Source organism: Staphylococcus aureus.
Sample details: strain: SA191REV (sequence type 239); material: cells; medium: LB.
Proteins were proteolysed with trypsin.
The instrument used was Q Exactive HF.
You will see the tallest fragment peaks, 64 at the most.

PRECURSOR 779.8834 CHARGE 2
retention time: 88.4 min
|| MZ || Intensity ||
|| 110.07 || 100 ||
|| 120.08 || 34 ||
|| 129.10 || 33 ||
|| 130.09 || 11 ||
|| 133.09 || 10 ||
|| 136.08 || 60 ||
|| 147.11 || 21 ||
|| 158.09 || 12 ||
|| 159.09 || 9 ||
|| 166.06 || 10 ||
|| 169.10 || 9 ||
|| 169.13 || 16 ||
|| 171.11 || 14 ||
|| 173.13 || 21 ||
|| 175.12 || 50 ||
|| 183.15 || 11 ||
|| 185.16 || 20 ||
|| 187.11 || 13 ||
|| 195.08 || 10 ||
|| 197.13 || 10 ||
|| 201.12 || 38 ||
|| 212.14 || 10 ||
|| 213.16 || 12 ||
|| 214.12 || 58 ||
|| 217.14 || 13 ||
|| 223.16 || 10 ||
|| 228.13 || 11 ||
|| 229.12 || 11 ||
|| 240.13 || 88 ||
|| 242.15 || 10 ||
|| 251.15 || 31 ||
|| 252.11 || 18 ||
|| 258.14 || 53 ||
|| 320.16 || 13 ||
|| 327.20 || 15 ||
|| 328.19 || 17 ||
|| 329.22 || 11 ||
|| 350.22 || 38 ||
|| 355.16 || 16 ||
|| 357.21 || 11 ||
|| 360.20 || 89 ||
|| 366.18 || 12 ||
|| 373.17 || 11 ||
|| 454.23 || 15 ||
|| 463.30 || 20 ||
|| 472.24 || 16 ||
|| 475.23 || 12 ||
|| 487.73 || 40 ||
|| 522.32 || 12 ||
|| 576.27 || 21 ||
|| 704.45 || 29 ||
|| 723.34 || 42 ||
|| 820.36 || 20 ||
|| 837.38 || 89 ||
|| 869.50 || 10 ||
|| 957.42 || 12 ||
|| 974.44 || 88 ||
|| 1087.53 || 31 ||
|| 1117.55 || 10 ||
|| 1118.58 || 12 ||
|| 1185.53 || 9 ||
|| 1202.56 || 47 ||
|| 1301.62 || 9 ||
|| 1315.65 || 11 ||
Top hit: GSLVDIHNFTDANR
Posterior probability: 99%
Mods: none
Molecular formula: C66H103N21O23
Theoretical neutral mass: 1557.7536 Da
Error: -0.8 ppm
Matched intensity: 67%
Bonds covered: 10 of 13
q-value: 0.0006
Species: Staphylococcus aureus
Peptide ends: one end was not made by the enzyme
Order not shown by the fragments: G1-L3, A12-N13
Assigned peaks: H immonium 110.07; y7 837.38; y3 360.20; b3-H2O 240.13; y8 974.44; b3 258.14; y1 175.12; y10 1202.56; y6 723.34; y8 2+ 487.73; int SL 201.12; F immonium 120.08; y9 1087.53; int IH 251.15; y5 576.27; int SL-CO 173.13; int LV-CO 185.16; y7-NH3 820.36; int HN 252.11; int LVD 328.19; b5 472.24; b5-H2O 454.23; int LV 213.16; y4 475.23; int DIH 366.18; y8-NH3 957.42; y1-NH3 158.09; int DI 229.12; a4 329.22; b4 357.21; int IH-CO 223.16; y11 1301.62; y10-NH3 1185.53